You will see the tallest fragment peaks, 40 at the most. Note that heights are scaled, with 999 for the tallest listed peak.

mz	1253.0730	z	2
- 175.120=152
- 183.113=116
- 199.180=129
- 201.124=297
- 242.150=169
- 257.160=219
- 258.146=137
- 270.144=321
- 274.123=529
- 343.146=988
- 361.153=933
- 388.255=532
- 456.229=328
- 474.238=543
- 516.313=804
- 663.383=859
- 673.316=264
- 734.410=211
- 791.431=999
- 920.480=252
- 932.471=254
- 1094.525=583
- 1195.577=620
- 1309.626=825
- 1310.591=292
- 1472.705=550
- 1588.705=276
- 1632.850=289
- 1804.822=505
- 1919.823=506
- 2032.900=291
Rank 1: LC(cam)SLLDSEDYNTC(pam)EGAFGALQK (confidence 90%)
Elemental formula: C106H165N27O39S2 | Mass error: +4.6 ppm | Matched intensity: 72% | Cleavages seen: 12 of 21 | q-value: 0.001 | Protein: Transportin-1 (TNPO1, Q92973) | Neutral mass: 2504.131 Da
Matched peaks: 791.431 = y8, 343.146 = b3-H2O, 361.153 = b3, 663.383 = y6, 1309.626 = y12, 516.313 = y5, 1195.577 = y11, 1094.525 = y10, 474.238 = b4, 388.255 = y3, 274.123 = b2, 456.229 = b4-H2O, 201.124 = int SL, 920.480 = y9, 257.160 = y2-H2O, 734.410 = y7, 242.150 = int LQ, 258.146 = y2-NH3, 183.113 = int SL-H2O

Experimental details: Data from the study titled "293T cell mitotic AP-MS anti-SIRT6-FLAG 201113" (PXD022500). Sample origin: Homo sapiens. The peptides result from digestion with trypsin. Fragment spectra were generated by HCD and measured on Q Exactive HF.